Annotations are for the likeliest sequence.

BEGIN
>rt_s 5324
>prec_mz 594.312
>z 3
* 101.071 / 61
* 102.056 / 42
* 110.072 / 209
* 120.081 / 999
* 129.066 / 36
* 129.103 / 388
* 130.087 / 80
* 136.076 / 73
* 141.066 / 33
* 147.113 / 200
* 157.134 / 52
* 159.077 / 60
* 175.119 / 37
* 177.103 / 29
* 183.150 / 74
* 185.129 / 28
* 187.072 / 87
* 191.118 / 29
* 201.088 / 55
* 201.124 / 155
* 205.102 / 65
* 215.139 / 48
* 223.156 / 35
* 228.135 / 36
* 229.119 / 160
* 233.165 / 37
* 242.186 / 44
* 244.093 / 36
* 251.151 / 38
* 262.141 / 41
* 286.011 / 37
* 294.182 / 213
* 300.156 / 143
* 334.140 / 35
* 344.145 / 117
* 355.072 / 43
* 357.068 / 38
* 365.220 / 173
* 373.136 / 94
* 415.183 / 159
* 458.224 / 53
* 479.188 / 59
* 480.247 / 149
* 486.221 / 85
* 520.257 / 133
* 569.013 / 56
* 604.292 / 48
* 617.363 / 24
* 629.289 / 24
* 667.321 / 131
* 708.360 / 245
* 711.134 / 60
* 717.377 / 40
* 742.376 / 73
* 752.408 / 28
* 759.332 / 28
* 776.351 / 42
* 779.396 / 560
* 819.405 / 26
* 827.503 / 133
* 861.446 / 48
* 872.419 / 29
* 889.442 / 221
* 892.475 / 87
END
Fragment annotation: 101.071 (immonium Q) | 102.056 (immonium E) | 120.081 (immonium F) | 129.103 (y1-H2O) | 130.087 (y1-NH3) | 147.113 (y1) | 157.134 (IA-CO internal) | 159.077 (AD-CO internal) | 185.129 (IA internal) | 187.072 (AD internal) | 201.088 (AE internal) | 201.124 (DI-CO internal) | 229.119 (DI internal) | 242.186 (b2) | 244.093 (QD internal) | 294.182 (y2) | 300.156 (IAD internal) | 334.140 (DAF internal) | 344.145 (DID internal) | 365.220 (y3) | 373.136 (EQD internal) | 415.183 (ADID internal) | 480.247 (y4) | 708.360 (y6) | 742.376 (b7) | 779.396 (y7) | 861.446 (a8) | 872.419 (b8-NH3) | 889.442 (b8) | 892.475 (y8)
Proposed sequence: IKAEQDGFIADIDAFK 99%
Calculated monoisotopic mass: 1779.9043 Da
Share of listed intensity explained: 72%
Backbone bonds with an ion: 9 of 15
Source protein: thymidine phosphorylase (HMPREF9195_00542, A0AA87TFQ6)
Protein positions: 343-358
Measured neutral mass: 1779.914 Da
Termini: one end was not made by the enzyme
Order not shown by the fragments: I1-K2, A3-G7, D11-I12

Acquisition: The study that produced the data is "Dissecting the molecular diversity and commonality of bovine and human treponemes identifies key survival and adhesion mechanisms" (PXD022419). Recorded for this sample: organism: Treponema sp. T19; material: cell pellet. The protease used was trypsin. MS/MS acquired on Q Exactive.